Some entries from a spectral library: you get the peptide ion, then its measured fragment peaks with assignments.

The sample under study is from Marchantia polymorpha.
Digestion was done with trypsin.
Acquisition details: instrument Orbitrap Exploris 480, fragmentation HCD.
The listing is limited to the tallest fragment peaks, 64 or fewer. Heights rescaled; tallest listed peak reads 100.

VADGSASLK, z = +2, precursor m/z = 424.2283
129.102 Th, 7 (y1-H2O)
130.086 Th, 2 (y1-NH3)
136.076 Th, 1
143.118 Th, 100 (a2)
145.060 Th, 2 (int GS)
147.112 Th, 5 (y1)
171.076 Th, 1
171.113 Th, 19 (b2)
173.056 Th, 1 (int DG)
173.128 Th, 2
175.119 Th, 3
186.124 Th, 3
187.108 Th, 1
201.123 Th, 2 (y4-NH3++)
204.134 Th, 18
215.103 Th, 2
228.097 Th, 2 (int SAS-H2O)
246.108 Th, 1 (int SAS)
255.145 Th, 1
256.092 Th, 2
264.170 Th, 3
272.171 Th, 5
274.103 Th, 5
286.139 Th, 1 (b3)
297.119 Th, 1
299.098 Th, 1
315.129 Th, 1
317.218 Th, 10
321.163 Th, 1
325.114 Th, 8
330.166 Th, 4
341.182 Th, 1
342.165 Th, 1
343.124 Th, 15
361.135 Th, 5
404.250 Th, 8
410.204 Th, 2
416.213 Th, 1
428.214 Th, 4
438.198 Th, 3
446.223 Th, 3
456.208 Th, 5
458.234 Th, 3
463.228 Th, 1
495.219 Th, 1
505.298 Th, 2 (y5)
513.229 Th, 1
532.248 Th, 2
550.261 Th, 1
562.318 Th, 13 (y6)
569.265 Th, 2
586.293 Th, 2
605.289 Th, 2
641.323 Th, 2
659.334 Th, 6 (y7-H2O)
660.326 Th, 2
677.345 Th, 51 (y7)
776.415 Th, 3
Certainty: 90%

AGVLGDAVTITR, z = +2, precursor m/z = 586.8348
120.081 Th, 3
129.066 Th, 3 (b2)
129.102 Th, 5 (int GV-CO)
130.086 Th, 1
131.070 Th, 2
136.075 Th, 3
138.055 Th, 2
143.117 Th, 2 (int LG-CO)
147.076 Th, 1
147.112 Th, 2
149.081 Th, 2
155.081 Th, 1
157.097 Th, 1 (int GV)
171.112 Th, 4 (int LG)
175.119 Th, 8 (y1)
183.112 Th, 10
185.164 Th, 6 (int VL-CO)
197.128 Th, 2 (int TI-H2O)
200.139 Th, 3 (a3)
213.159 Th, 2 (int VL)
215.139 Th, 1 (int TI)
228.134 Th, 44 (b3)
244.093 Th, 2 (int GDA)
257.160 Th, 2
259.140 Th, 3 (y2-NH3)
270.181 Th, 1 (int GVL)
276.166 Th, 4 (y2)
285.155 Th, 2
286.139 Th, 5 (int LGD)
294.181 Th, 2
296.196 Th, 2
299.171 Th, 2
313.223 Th, 4 (a4)
329.181 Th, 1
341.217 Th, 2 (b4)
343.161 Th, 2 (int GDAV)
357.176 Th, 3 (int LGDA)
370.244 Th, 2
389.250 Th, 3 (y3)
426.197 Th, 1
428.250 Th, 1
440.214 Th, 2
444.209 Th, 1
456.243 Th, 1
473.270 Th, 2 (y9++)
490.297 Th, 17 (y4)
539.282 Th, 2
554.254 Th, 4
589.365 Th, 14 (y5)
652.340 Th, 1
660.403 Th, 32 (y6)
668.371 Th, 2
669.374 Th, 2
765.421 Th, 2
775.429 Th, 21 (y7)
788.422 Th, 2
814.439 Th, 2 (y8-H2O)
815.432 Th, 1
832.451 Th, 100 (y8)
878.512 Th, 1
927.524 Th, 1 (y9-H2O)
945.534 Th, 44 (y9)
955.431 Th, 1
1044.603 Th, 1 (y10)
Certainty: 99%

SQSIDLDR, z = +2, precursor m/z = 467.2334
126.055 Th, 2
129.065 Th, 1
129.102 Th, 3
136.075 Th, 8
141.102 Th, 3
147.076 Th, 1
147.113 Th, 2
154.050 Th, 1
155.117 Th, 1
158.092 Th, 3 (y1-NH3)
164.034 Th, 6
169.097 Th, 2
171.076 Th, 3
173.128 Th, 5 (int SI-CO)
175.119 Th, 32 (y1)
181.060 Th, 20
188.103 Th, 4 (a2)
198.087 Th, 3 (b2-H2O)
199.071 Th, 10 (b2-NH3)
199.180 Th, 1
201.123 Th, 4 (int SI)
216.097 Th, 35 (b2)
229.118 Th, 3 (int ID)
238.082 Th, 1
250.118 Th, 1
255.108 Th, 1
258.108 Th, 1
266.149 Th, 2
268.092 Th, 6
273.119 Th, 6 (y2-NH3)
285.119 Th, 7 (b3-H2O)
286.103 Th, 4 (b3-NH3)
290.145 Th, 4 (y2)
303.129 Th, 5 (b3)
316.150 Th, 7 (int SID)
344.144 Th, 2 (int DLD)
353.180 Th, 1
386.202 Th, 3 (y3-NH3)
403.229 Th, 29 (y3)
405.708 Th, 2
410.159 Th, 1
414.713 Th, 6 (y7-H2O++)
427.180 Th, 1
435.202 Th, 2
440.710 Th, 1
448.255 Th, 1
501.229 Th, 4 (y4-NH3)
518.256 Th, 32 (y4)
527.251 Th, 1
528.239 Th, 1
590.325 Th, 3
631.340 Th, 19 (y5)
661.362 Th, 2
688.361 Th, 1
693.356 Th, 1
700.360 Th, 5 (y6-H2O)
701.350 Th, 3 (y6-NH3)
705.379 Th, 1
706.381 Th, 1
718.371 Th, 100 (y6)
758.413 Th, 1
764.391 Th, 2
811.394 Th, 2
829.403 Th, 17 (y7-NH3)
Certainty: 99%

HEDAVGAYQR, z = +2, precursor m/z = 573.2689
125.745 Th, 3
129.102 Th, 6
130.086 Th, 4
136.076 Th, 8 (immonium Y)
138.066 Th, 8
175.119 Th, 18 (y1)
194.092 Th, 4
221.103 Th, 11
225.099 Th, 3
239.114 Th, 39 (a2)
249.098 Th, 19 (b2-H2O)
250.081 Th, 7
260.530 Th, 3
266.124 Th, 3
267.108 Th, 58 (b2)
286.150 Th, 6 (y2-NH3)
291.384 Th, 4
292.129 Th, 6 (int YQ)
346.115 Th, 3
364.123 Th, 15 (b3-H2O)
382.135 Th, 14 (b3)
425.176 Th, 5 (a4)
438.685 Th, 3
449.214 Th, 6 (y3-NH3)
453.172 Th, 15 (b4)
466.239 Th, 4 (y3)
484.134 Th, 2
524.245 Th, 5 (a5)
535.886 Th, 3
537.277 Th, 8 (y4)
552.239 Th, 7 (b5)
555.258 Th, 11
559.260 Th, 3
594.297 Th, 30 (y5)
680.297 Th, 5 (b7)
693.366 Th, 21 (y6)
764.403 Th, 57 (y7)
879.430 Th, 100 (y8)
879.536 Th, 6
990.460 Th, 8 (y9-H2O)
1008.472 Th, 98 (y9)
1047.310 Th, 3
Certainty: 99%

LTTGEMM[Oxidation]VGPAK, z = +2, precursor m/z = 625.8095
120.081 Th, 17
125.107 Th, 13
129.102 Th, 26 (y1-H2O)
130.086 Th, 27 (y1-NH3)
131.070 Th, 11
131.081 Th, 9 (int TG-CO)
136.075 Th, 11
141.066 Th, 10 (int TG-H2O)
142.122 Th, 54
147.113 Th, 31 (y1)
149.081 Th, 11
152.107 Th, 22
157.097 Th, 9 (int VG)
159.076 Th, 30 (int TG)
159.091 Th, 15
169.061 Th, 13 (int GE-H2O)
169.133 Th, 19
173.128 Th, 11
175.108 Th, 23 (int TT-CO)
175.119 Th, 12
175.144 Th, 25
185.092 Th, 13 (int TT-H2O)
187.071 Th, 13 (int GE)
187.144 Th, 98 (a2)
197.128 Th, 47 (b2-H2O)
203.102 Th, 12 (int TT)
215.139 Th, 44 (b2)
244.092 Th, 10
246.180 Th, 12
270.108 Th, 8 (int TGE-H2O)
283.103 Th, 29
288.119 Th, 19 (int TGE)
298.176 Th, 17 (b3-H2O)
315.202 Th, 52 (y3)
317.218 Th, 16
372.223 Th, 100 (y4)
412.146 Th, 10
431.260 Th, 37
440.731 Th, 11
471.292 Th, 43 (y5)
509.736 Th, 14 (y10-H2O++)
519.256 Th, 16
538.247 Th, 11
544.344 Th, 33
551.256 Th, 54
554.328 Th, 18 (y6-CH4SO)
566.194 Th, 9
608.388 Th, 9
618.327 Th, 27 (y6)
685.368 Th, 39 (y7-CH4SO)
691.412 Th, 34
692.415 Th, 48
749.366 Th, 54 (y7)
803.450 Th, 12
814.413 Th, 13 (y8-CH4SO)
820.474 Th, 23
871.432 Th, 56 (y9-CH4SO)
878.408 Th, 26 (y8)
935.430 Th, 90 (y9)
949.516 Th, 8
972.480 Th, 92 (y10-CH4SO)
1036.479 Th, 88 (y10)
1073.529 Th, 25 (y11-CH4SO)
1137.528 Th, 18 (y11)
Certainty: 95%

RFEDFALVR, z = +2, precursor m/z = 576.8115
120.081 Th, 45 (immonium F)
127.086 Th, 7
129.054 Th, 7
129.102 Th, 29
130.086 Th, 14
131.070 Th, 19
136.075 Th, 11
140.082 Th, 5
147.113 Th, 23
149.080 Th, 11
157.108 Th, 13 (y1-H2O)
158.092 Th, 18 (y1-NH3)
172.116 Th, 12
173.128 Th, 5
175.119 Th, 98 (y1)
185.164 Th, 23 (int LV-CO)
199.107 Th, 6
213.159 Th, 5 (int LV)
214.086 Th, 14
217.136 Th, 83
245.096 Th, 6
245.131 Th, 37
257.160 Th, 16 (y2-NH3)
258.144 Th, 9
259.154 Th, 9
262.150 Th, 18
274.186 Th, 6 (y2)
370.244 Th, 6 (y3-NH3)
397.704 Th, 12
433.218 Th, 9 (b3)
458.307 Th, 5 (y4)
468.245 Th, 6
475.771 Th, 11
476.265 Th, 5
512.292 Th, 6
519.236 Th, 6
531.220 Th, 13 (b4-NH3)
547.289 Th, 9
548.244 Th, 50 (b4)
559.246 Th, 18
568.298 Th, 100 (p-NH3++)
596.302 Th, 9
605.375 Th, 60 (y5)
630.285 Th, 8
695.312 Th, 12 (b5)
697.348 Th, 15
720.400 Th, 16 (y6)
749.326 Th, 10 (b6-NH3)
766.349 Th, 42 (b6)
794.403 Th, 47
849.445 Th, 20 (y7)
851.439 Th, 21 (a7)
859.487 Th, 8
862.408 Th, 8 (b7-NH3)
879.435 Th, 49 (b7)
907.488 Th, 13
950.510 Th, 28 (a8)
978.501 Th, 19 (b8)
996.514 Th, 33 (y8)
1006.495 Th, 7
1028.494 Th, 6
1093.560 Th, 16
1131.566 Th, 5
1142.582 Th, 5
Certainty: 99%